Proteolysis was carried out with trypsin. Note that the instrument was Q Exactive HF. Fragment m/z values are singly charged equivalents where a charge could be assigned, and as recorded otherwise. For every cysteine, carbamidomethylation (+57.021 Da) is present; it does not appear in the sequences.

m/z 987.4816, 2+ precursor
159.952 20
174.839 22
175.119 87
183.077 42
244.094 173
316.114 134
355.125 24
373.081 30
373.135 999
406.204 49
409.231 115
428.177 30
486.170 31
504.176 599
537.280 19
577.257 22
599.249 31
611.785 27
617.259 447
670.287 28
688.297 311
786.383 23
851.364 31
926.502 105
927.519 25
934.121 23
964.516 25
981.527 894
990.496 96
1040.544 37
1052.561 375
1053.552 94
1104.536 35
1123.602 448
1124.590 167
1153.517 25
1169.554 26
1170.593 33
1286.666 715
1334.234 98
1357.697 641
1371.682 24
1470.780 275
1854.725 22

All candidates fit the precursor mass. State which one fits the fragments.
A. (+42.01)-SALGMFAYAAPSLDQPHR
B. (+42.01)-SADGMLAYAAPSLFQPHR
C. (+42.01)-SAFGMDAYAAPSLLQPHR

B
Totals of matched b and y ions: 3 for A, 14 for B and 3 for C.

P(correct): 99%
Assignments: {"y1+": 175.119, "b2-H2O+": 183.077, "internal-ADG": 244.094, "b3+": 316.114, "b4-H2O+": 355.125, "b4+": 373.135, "y3+": 409.231, "b5-H2O+": 486.170, "b5+": 504.176, "b6-H2O+": 599.249, "b6+": 617.259, "b7-H2O+": 670.287, "b7+": 688.297, "b8+": 851.364, "y8+": 981.527, "y9+": 1052.561, "y10+": 1123.602, "y11+": 1286.666, "y12+": 1357.697, "y13+": 1470.780}